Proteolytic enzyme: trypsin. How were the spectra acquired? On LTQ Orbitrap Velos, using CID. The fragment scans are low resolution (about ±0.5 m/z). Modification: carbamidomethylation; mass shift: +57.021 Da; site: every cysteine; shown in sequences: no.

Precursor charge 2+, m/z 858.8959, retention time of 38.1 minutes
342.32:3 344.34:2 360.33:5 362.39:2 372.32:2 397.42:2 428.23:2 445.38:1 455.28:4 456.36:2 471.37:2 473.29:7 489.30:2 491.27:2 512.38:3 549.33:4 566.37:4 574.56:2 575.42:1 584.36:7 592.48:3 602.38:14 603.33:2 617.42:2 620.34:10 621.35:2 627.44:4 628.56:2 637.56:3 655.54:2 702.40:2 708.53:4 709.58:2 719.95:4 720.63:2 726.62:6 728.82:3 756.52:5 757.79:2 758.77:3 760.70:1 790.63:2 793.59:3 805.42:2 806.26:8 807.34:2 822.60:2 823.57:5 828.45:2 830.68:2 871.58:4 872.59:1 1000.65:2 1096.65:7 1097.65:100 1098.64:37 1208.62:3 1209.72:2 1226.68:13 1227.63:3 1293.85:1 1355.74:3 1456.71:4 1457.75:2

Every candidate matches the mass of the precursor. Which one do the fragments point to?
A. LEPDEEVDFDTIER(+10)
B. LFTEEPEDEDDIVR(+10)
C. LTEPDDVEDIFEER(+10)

Final answer: B, LFTEEPEDEDDIVR(+10). A count of matched b and y ions gives 3 for A, 15 for B and 1 for C.

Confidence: 99%
Ions assigned:
y9	1097.65
y9 13C	1098.64
b5-H2O	602.38
y10	1226.68
b5	620.34
b4-H2O	473.29
y6	756.52
y12-H2O++	719.95
y12	1456.71
y9++	549.33
y7	871.58
y5	627.44
y10 13C	1227.63
y11	1355.74
a5	592.48
y10-H2O	1208.62
y4	512.38
b5-H2O 13C	603.33
b5 13C	621.35
y12 13C	1457.75
y3	397.42
y5 13C	628.56
y7 13C	872.59